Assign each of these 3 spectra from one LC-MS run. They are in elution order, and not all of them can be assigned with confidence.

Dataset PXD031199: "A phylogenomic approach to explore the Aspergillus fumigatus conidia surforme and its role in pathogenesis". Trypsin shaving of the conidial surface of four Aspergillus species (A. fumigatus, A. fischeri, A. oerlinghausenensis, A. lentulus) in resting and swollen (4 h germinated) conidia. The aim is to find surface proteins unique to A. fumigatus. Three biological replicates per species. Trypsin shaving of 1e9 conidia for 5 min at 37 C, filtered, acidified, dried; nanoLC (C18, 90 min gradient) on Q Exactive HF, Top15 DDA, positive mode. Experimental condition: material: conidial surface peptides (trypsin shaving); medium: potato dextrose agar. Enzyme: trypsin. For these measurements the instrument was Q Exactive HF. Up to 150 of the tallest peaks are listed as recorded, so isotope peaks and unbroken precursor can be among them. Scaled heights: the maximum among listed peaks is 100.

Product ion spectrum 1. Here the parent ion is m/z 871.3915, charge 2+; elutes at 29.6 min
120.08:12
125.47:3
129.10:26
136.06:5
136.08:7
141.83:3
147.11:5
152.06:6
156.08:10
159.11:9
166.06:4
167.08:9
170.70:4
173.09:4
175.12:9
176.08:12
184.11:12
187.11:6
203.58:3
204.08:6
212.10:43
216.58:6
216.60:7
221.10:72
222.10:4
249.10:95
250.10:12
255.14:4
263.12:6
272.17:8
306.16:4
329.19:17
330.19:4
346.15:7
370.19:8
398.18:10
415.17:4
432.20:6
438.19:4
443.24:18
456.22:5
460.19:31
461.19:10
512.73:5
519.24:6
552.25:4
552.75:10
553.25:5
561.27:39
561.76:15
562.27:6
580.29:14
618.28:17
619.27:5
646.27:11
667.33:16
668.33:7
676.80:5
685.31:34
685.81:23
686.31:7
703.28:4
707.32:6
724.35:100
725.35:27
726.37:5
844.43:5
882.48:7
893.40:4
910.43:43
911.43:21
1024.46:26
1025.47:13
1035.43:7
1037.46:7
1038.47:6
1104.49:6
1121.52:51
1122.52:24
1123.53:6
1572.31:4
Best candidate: unidentified

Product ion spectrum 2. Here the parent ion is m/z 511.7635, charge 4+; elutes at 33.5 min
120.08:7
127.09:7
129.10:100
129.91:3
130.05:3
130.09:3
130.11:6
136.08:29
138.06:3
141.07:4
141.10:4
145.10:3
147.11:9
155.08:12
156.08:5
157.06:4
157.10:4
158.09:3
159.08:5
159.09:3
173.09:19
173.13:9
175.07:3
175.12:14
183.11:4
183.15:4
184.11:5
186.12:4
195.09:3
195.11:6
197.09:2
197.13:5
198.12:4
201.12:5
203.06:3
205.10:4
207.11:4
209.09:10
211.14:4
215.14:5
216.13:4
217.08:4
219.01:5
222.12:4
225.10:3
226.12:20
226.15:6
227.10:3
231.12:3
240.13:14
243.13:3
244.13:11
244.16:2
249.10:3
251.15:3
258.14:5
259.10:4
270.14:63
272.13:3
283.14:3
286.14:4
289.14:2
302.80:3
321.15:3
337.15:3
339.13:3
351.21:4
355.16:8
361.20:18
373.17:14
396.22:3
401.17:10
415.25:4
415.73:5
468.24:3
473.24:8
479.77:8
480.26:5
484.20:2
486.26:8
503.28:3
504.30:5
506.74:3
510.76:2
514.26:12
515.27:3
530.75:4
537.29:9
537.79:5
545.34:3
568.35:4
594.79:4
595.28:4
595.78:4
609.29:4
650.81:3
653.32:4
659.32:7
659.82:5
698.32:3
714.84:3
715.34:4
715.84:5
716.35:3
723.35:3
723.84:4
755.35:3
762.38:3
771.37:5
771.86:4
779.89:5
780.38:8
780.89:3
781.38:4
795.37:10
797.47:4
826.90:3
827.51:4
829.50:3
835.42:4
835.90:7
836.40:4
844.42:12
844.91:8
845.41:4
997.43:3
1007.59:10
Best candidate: IDKELQEDDEQRLREK
Probability: 90%
Molecular formula: C84H142N26O33
Matched intensity: 29%
Bonds covered: 10 of 15
Order not fixed by the main ion series: I1-K3, Q11-R12, L13-E15
Ion assignments: 129.10 y1-H2O+ | 130.09 y1-NH3+ | 147.11 y1+ | 201.12 a2+ | 258.14 y2-H2O+ | 415.25 y6++ | 468.24 b4-H2O+ | 479.77 y7++ | 486.26 b4+ | 537.29 y8++ | 537.79 y8++ isotope | 545.34 y4+ | 594.79 y9++ | 650.81 y10-NH3++ | 659.32 y10++ | 659.82 y10++ isotope | 714.84 y11-NH3++ | 715.34 y11-NH3++ isotope | 715.84 y11-NH3++ 2nd isotope | 716.35 y11-NH3++ 3rd isotope | 723.35 y11++ | 723.84 y11++ isotope | 771.37 y12-NH3++ | 779.89 y12++ | 829.50 y6+ | 835.42 y13-H2O++ | 835.90 y13-NH3++ | 836.40 y13-NH3++ isotope | 844.42 y13++
Likely interfering peptide: RDELPKGEEAAYR [z=3] - 175.12 y1+ | 272.13 b2+ | 401.17 b3+ | 514.26 b4+ | 609.29 y5+ | 795.37 y7+

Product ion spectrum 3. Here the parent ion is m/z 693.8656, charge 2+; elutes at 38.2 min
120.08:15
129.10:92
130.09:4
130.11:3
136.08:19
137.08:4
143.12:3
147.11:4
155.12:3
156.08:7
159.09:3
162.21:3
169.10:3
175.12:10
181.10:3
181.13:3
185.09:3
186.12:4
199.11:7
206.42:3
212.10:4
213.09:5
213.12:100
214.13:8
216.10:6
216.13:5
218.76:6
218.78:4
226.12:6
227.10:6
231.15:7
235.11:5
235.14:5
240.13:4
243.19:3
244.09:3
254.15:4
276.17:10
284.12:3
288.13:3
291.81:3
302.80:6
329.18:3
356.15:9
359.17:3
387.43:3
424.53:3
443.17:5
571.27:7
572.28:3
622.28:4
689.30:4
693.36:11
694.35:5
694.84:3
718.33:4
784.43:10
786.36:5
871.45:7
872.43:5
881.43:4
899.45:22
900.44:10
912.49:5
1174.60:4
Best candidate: no peptide assigned